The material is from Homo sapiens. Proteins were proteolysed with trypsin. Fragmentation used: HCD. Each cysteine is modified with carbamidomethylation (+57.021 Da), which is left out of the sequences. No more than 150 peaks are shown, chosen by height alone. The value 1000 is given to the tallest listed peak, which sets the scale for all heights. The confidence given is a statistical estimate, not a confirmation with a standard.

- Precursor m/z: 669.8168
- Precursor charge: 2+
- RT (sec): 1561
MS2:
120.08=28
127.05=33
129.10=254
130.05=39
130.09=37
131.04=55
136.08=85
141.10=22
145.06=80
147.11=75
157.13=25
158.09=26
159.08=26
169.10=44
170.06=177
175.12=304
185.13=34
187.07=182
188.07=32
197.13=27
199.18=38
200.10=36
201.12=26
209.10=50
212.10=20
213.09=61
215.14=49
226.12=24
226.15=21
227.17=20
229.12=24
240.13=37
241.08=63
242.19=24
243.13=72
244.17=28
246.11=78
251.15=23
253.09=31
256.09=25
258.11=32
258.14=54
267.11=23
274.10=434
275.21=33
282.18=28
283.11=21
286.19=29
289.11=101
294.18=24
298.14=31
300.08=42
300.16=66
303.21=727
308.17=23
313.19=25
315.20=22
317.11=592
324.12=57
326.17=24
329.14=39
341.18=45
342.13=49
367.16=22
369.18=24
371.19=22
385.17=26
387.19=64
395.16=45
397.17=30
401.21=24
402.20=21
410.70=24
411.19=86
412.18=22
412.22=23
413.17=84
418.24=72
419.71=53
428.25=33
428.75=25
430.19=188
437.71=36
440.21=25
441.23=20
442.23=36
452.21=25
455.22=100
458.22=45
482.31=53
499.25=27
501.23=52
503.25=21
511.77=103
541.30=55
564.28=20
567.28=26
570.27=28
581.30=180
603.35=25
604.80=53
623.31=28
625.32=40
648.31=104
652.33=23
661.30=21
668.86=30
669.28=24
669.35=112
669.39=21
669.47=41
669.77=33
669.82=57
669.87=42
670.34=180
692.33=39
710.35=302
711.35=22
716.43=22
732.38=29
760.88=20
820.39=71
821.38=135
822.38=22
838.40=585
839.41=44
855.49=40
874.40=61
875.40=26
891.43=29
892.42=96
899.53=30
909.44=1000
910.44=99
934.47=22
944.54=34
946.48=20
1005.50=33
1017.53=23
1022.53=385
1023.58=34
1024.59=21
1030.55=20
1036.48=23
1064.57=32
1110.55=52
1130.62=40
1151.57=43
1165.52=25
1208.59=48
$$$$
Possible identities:
#1 [Carbamyl]-SGELAQEYDKR (confidence 0.99)
Formula: C55H87N17O22
Calculated monoisotopic mass: 1337.6212 Da
Mass error: -1.6 ppm
Protein match: Structural maintenance of chromosomes protein 1A (SMC1A, Q14683)
Position in protein: 161-171
Species: Homo sapiens
Residues the ladder does not order: none
Marked peaks: y1 at 175.12, y2 at 303.21, y3 at 418.24, y4 at 581.30, y5 at 710.35, y6 at 838.40, y6²⁺ at 419.71, y7 at 909.44, y7²⁺ at 455.22, y8 at 1022.53, y8²⁺ at 511.77, y9 at 1151.57, y10 at 1208.59, y10²⁺ at 604.80, b1 at 131.04, b2 at 188.07, b3 at 317.11, b4 at 430.19, b5 at 501.23, y1-NH3 at 158.09, y2-NH3 at 286.19, y3-NH3 at 401.21, y4-NH3 at 564.28, y5-H2O at 692.33, y6-H2O at 820.39, y6-NH3 at 821.38, y6-H2O²⁺ at 410.70, y6-NH3²⁺ at 411.19, y7-H2O at 891.43, y7-NH3 at 892.42, y8-NH3 at 1005.50, y8-NH3²⁺ at 503.25, y9-H2O²⁺ at 567.28, b2-H2O at 170.06, b4-H2O at 412.18, a3 at 289.11, a4 at 402.20, precursor-NH3²⁺ at 661.30, precursor²⁺ at 669.82, int LA-CO at 157.13, int GE-CO at 159.08, int LA at 185.13, int GE at 187.07, int AQ at 200.10, int EL-CO at 215.14, int EL at 243.13, int QE at 258.11, int GEL at 300.16, int LAQ at 313.19, int AQE at 329.14, int GELA at 371.19, int ELAQ at 442.23, immonium Y at 136.08, y5 iso1 at 711.35, y6-NH3 iso1 at 822.38, y6 iso1 at 839.41, y7 iso1 at 910.44